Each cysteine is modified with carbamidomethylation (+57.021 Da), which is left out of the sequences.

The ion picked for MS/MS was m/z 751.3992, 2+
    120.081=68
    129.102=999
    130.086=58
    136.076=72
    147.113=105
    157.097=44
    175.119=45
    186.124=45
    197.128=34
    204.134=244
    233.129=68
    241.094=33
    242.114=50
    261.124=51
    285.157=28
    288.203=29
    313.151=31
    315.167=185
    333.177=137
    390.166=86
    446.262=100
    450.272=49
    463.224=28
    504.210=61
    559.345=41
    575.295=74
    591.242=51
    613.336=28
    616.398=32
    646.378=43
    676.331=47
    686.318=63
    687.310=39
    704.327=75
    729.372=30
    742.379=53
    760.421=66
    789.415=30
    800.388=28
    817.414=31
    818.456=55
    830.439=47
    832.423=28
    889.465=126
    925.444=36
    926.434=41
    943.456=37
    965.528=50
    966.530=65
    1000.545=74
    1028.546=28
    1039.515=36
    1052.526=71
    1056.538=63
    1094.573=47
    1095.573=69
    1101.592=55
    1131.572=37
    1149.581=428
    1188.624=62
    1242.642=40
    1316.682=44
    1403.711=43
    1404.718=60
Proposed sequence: (-18.01)-ELKPYENSLIEGK (prob. 99%)
Matched intensity: 73%
Cleavages seen: 10 of 12
Neutral mass: 1500.784 Da
Fragment annotation: {"129.102": "y1-H2O", "130.086": "y1-NH3", "136.076": "immonium Y", "147.113": "y1", "186.124": "y2-H2O", "197.128": "a2", "204.134": "y2", "233.129": "internal PY-CO", "261.124": "internal PY", "315.167": "y3-H2O", "333.177": "y3", "390.166": "internal PYE", "446.262": "y4", "450.272": "b4", "463.224": "b8-H2O(2+)", "504.210": "internal PYEN", "559.345": "y5", "575.295": "y10(2+)", "591.242": "internal PYENS", "613.336": "b5", "646.378": "y6", "704.327": "internal PYENSL", "742.379": "b6", "760.421": "y7", "889.465": "y8", "925.444": "b8-H2O", "926.434": "b8-NH3", "943.456": "b8", "1028.546": "a9", "1039.515": "b9-NH3", "1052.526": "y9", "1056.538": "b9", "1131.572": "y10-H2O", "1149.581": "y10"}

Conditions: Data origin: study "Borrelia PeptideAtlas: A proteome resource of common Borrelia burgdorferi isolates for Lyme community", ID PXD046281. Biological source: Borreliella burgdorferi. Recorded for this sample: run type: fraction series; strain: B31-5A4; extract: total proteome, high pH reversed-phase fractionation; fraction: fraction 14.